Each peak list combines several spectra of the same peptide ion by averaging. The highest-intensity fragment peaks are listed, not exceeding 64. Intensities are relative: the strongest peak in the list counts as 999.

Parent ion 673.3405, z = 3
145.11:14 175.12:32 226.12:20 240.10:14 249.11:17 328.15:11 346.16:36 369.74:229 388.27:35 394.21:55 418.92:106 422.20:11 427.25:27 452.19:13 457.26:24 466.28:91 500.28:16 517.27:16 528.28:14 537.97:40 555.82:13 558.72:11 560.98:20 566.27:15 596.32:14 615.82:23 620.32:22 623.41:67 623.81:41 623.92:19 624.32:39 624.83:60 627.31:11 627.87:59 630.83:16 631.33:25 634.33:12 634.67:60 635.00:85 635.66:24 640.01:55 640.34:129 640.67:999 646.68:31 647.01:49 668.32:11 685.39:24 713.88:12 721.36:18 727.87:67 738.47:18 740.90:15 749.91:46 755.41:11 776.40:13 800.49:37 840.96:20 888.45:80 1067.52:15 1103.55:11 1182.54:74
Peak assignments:
y1	175.12
y4	466.28
y5	738.47
y5++	369.74
y6++	427.25
y8++	627.87
y9++	685.39
y10++	749.91
y10+++	500.28
y10-H2O++	740.90
EDK(itraq4) internal	517.27
intact tag	145.11
Peptide call: (itraq4)-HS(ph)AEDK(itraq4)EDK(itraq4)PPPR
Posterior probability: 99%
Other possibilities: nothing close
Molecular formula: C75[13C]9H137N23[15N]3O29P
Intensity explained: 18%
From protein: Protein PRRC2B (Prrc2b, Q7TPM1)
Position in protein: 478-490
Protein's organism: Mus musculus

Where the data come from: The biological source of the sample is Mus musculus. Fragmentation: HCD.